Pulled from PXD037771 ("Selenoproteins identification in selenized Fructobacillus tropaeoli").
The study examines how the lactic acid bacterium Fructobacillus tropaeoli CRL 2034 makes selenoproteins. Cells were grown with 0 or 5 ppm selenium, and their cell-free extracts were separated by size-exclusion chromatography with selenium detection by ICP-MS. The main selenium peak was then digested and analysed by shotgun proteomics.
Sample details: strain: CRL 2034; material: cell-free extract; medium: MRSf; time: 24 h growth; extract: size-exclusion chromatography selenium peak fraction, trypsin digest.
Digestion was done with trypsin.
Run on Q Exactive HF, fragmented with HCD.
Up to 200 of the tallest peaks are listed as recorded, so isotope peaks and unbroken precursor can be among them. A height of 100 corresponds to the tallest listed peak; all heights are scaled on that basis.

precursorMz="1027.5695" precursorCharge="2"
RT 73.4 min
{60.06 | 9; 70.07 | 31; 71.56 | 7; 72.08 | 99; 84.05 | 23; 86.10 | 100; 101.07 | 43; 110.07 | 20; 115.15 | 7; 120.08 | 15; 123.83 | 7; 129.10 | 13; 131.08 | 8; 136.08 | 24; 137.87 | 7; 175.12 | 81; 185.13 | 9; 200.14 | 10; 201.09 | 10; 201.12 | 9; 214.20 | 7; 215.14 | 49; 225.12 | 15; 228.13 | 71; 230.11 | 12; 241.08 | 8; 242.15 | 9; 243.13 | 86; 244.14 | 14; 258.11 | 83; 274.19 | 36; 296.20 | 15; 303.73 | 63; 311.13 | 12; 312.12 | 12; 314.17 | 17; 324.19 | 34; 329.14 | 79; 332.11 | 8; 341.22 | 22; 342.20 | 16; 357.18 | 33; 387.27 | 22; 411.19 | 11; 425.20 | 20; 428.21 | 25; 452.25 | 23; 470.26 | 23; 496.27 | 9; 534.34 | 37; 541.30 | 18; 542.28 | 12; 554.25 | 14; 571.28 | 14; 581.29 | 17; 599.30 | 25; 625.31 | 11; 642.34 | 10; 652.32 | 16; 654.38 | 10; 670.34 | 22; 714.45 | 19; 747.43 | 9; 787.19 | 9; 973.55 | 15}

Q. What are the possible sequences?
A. ELVQEALANLPENVFLVR
Reliability: high

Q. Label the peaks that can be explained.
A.
70.07  immonium P
72.08  immonium V
84.05  immonium E-H2O
86.10  immonium L/I
101.07  immonium Q
120.08  immonium F
175.12  y1
185.13  internal-AL
200.14  internal-VQ-CO
201.09  internal-EA
215.14  a2
225.12  b2-H2O
228.13  internal-VQ
230.11  internal-QE-CO
243.13  b2
244.14  b2 13C
258.11  internal-QE
274.19  y2
311.13  internal-QEA-H2O
314.17  internal-EAL
324.19  b3-H2O
329.14  internal-QEA
341.22  internal-LVQ
342.20  b3
357.18  internal-VQE
387.27  y3
428.21  internal-VQEA
452.25  b4-H2O
470.26  b4
534.34  y4
581.29  b5-H2O
599.30  b5
642.34  a6
652.32  b6-H2O
670.34  b6
973.55  y8